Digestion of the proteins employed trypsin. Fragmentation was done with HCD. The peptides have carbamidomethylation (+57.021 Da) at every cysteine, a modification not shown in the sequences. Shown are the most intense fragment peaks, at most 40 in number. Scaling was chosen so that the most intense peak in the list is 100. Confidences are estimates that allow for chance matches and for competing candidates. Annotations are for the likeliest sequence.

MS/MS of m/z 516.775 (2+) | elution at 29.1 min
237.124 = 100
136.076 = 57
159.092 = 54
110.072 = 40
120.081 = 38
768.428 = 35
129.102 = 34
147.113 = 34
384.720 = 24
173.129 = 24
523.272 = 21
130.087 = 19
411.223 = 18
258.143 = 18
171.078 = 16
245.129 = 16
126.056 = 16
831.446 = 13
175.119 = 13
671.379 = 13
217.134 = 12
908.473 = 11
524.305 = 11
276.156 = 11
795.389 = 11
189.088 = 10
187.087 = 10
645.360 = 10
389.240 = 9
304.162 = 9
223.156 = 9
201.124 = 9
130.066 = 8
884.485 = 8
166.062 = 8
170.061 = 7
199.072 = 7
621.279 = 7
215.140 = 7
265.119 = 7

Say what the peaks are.
y1 +K	147.113
y3 +TY	411.223
y4 +I	524.305
y5 +F	671.379
y6 +P	768.428
y6++	384.720
b2 +TY	265.119
y1-H2O	129.102
y1-NH3	130.087
a2	237.124
internal IT	215.140
internal PF-CO	217.134
internal PF	245.129
immonium F	120.081
immonium Y	136.076

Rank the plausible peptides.
TYPFITYK
Confidence: very strong, 99%

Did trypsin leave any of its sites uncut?
No, none.

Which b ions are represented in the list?
b2.